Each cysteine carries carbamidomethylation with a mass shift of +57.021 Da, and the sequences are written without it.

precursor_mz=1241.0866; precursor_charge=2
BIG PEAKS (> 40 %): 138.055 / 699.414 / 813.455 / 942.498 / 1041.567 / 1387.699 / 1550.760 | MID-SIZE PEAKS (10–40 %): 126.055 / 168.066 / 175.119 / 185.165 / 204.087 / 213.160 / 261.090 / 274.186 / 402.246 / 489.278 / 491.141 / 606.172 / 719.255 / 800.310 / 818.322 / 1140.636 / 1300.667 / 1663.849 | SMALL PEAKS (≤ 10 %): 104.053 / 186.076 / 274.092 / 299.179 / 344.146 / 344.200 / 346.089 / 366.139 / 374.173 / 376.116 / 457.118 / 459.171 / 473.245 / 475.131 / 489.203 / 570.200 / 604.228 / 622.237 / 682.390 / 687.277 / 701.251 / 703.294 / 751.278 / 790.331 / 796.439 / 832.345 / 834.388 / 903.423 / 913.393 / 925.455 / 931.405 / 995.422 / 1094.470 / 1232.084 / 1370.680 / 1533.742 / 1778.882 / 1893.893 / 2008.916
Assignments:
immonium M	104.053
y1	175.119
a2	185.165
b2	213.160
internal-ME	261.090
y2	274.186
internal-DDL	344.146
b3	344.200
internal-DDD	346.089
internal-LME	374.173
internal-MED	376.116
y3	402.246
internal-DDDL	459.171
b4	473.245
internal-EDDD	475.131
internal-LMED	489.203
y4	489.278
internal-MEDD	491.141
y6-17	682.390
y6	699.414
b6	703.294
a7	790.331
b7-18	800.310
y7	813.455
b7	818.322
b8-18	913.393
b8	931.405
y8	942.498
y9	1041.567
b9	1094.470
y10	1140.636
prec-18^2	1232.084
y11	1300.667
y12-17	1370.680
y12	1387.699
y13-17	1533.742
y13	1550.760
y14	1663.849
y15	1778.882
y16	1893.893
y17	2008.916
Leading candidate: VLMEDDDLYSCVVENPISQVR, almost certain, 99%
PTMs: only the fixed ones; Calculated mass: 2480.1563 Da; Share of listed intensity explained: 78%; Backbone bonds with an ion: 18 of 20; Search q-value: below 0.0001; Source protein: Hepatic and glial cell adhesion molecule (Hepacam, Q640R3); Protein's organism: Mus musculus; Observed mass: 2480.159 Da

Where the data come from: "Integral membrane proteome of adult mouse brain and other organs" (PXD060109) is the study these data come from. The sample material stems from Mus musculus. Experimental condition: genotype: wild type; material: forebrain; extract: integral membrane fraction (carbonate-extracted); time: adult. The protease used was trypsin.